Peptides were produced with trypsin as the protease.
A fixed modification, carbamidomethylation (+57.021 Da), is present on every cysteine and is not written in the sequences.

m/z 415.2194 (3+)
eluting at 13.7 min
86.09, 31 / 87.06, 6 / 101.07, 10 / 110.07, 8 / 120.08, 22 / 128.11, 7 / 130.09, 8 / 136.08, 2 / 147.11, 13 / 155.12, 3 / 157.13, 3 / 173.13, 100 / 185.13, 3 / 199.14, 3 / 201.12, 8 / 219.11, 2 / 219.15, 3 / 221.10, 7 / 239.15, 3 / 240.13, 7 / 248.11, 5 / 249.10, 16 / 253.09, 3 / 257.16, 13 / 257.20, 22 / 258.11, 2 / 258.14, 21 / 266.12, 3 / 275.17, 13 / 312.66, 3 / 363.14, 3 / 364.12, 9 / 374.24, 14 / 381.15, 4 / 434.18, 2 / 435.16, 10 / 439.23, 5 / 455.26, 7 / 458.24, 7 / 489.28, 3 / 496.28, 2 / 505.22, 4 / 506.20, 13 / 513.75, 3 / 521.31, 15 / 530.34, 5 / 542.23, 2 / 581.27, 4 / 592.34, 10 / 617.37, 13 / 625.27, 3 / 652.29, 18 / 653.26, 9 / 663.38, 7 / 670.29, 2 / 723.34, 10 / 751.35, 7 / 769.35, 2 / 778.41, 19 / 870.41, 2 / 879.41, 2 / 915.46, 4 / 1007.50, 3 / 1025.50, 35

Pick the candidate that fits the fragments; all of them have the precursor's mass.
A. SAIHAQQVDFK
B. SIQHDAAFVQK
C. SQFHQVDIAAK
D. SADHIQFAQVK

Option B: SIQHDAAFVQK. Tally of matched b and y ions: 1 for A, 13 for B, 2 for C and 5 for D.

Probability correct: 99%
Labelled peaks:
ion	m/z
immonium L/I	86.09
immonium Q	101.07
immonium H	110.07
immonium F	120.08
y1-NH3	130.09
y1	147.11
a2	173.13
b2	201.12
int(AF)	219.11
int(HD)	253.09
y2-H2O	257.16
y2-NH3	258.14
int(QH)	266.12
y2	275.17
y3	374.24
int(QHD)	381.15
y8²⁺	458.24
y9-NH3²⁺	513.75
y4	521.31
b5	581.27
y5	592.34
y6	663.38
b7	723.34
y7	778.41
b8	870.41
y8	915.46
y9-H2O	1025.50